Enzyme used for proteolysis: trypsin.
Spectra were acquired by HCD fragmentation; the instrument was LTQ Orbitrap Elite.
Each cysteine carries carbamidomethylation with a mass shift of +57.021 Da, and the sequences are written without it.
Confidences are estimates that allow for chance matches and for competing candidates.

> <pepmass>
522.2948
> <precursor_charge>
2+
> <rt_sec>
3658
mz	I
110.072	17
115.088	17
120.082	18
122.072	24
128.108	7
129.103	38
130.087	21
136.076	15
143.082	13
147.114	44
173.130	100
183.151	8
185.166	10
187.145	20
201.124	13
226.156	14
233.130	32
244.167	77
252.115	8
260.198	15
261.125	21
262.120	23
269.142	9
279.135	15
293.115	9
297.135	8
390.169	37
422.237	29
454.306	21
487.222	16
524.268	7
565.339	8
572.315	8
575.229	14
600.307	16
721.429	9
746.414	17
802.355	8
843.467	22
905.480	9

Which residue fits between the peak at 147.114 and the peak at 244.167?
The gap equals 97.053 and corresponds to proline (P), which has a residue mass of 97.053.

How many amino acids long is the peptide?
The peptide is 9 residues long.

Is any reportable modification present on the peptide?
The answer is no.

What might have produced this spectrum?
SIPYEPIPK
Certainty: secure, 99%
Competing matches: n/a

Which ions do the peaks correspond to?
147.114 y(1), 244.167 y(2), 454.306 y(4), 746.414 y(6), 843.467 y(7), 422.237 y(7)^2, 201.124 b(2), 129.103 y(1)-H2O, 130.087 y(1)-NH3, 226.156 y(2)-H2O, 565.339 y(5)-H2O, 173.130 a(2), 233.130 int. PY-CO, 261.125 int. PY, 293.115 int. YE, 390.169 int. PYE, 487.222 int. PYEP, 600.307 int. PYEPI, 136.076 Y immonium

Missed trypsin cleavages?
Missed sites: 0.

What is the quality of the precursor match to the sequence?
Theoretical m/z 522.2922; mass error +4.9 ppm.

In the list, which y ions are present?
y1, y2, y4, y6 and y7.